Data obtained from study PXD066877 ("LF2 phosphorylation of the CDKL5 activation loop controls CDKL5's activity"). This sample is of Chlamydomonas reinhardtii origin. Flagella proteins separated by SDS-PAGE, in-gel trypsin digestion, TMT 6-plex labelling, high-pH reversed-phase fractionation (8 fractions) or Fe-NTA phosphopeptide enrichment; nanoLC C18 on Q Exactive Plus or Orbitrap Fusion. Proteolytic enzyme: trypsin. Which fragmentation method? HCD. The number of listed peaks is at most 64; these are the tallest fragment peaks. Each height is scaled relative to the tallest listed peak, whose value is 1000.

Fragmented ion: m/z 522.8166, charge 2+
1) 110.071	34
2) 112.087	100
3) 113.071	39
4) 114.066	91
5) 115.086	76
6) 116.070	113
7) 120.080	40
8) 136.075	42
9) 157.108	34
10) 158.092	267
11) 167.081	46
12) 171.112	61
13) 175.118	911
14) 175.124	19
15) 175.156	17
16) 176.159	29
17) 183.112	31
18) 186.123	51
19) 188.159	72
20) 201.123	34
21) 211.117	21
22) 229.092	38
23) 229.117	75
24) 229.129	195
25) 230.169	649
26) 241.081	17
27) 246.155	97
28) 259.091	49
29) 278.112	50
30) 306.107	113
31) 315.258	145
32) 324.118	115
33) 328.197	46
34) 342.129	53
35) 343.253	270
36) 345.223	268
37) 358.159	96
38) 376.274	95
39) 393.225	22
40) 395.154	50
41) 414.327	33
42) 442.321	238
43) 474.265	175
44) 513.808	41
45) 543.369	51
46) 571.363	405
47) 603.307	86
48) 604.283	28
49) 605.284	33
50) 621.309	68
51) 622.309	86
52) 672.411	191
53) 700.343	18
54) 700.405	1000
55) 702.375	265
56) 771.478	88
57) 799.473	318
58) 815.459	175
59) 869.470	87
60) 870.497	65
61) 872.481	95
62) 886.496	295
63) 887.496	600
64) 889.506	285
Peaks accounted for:
| m/z | ion |
|---|---|
| 175.118 | y1 +R |
| 246.155 | y2 +A |
| 345.223 | y3 +V |
| 474.265 | y4 +E |
| 603.307 | y5 +E |
| 702.375 | y6 +V |
| 343.253 | b1 +[TMT6plex]-L |
| 442.321 | b2 +V |
| 571.363 | b3 +E |
| 700.405 | b4 +E |
| 799.473 | b5 +V |
| 157.108 | y1-18 |
| 158.092 | y1-17 |
| 229.129 | y2-17 |
| 328.197 | y3-17 |
| 315.258 | a1 |
| 414.327 | a2 |
| 543.369 | a3 |
| 672.411 | a4 |
| 771.478 | a5 |
| 513.808 | prec-18(2+) |
| 171.112 | internal VA |
| 201.123 | internal VE-28 |
| 229.117 | internal VE |
| 241.081 | internal EE-18 |
| 259.091 | internal EE |
| 358.159 | internal VEE |
| 112.087 | R-17 immonium |
| 230.169 | cleaved tag |
Call: [TMT6plex]-LVEEVAR
Probability correct: 99%
Modifications: a TMT 6/10/11-plex tag on the N-terminus; Monoisotopic mass: 1043.6178 Da; Mass error: +0.8 ppm; Bonds covered: 6 of 6; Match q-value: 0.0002; Protein: PAS domain-containing protein (CHLRE_10g429750v5, A0A2K3D9S2); Protein positions: 788-794; Neutral mass: 1043.619 Da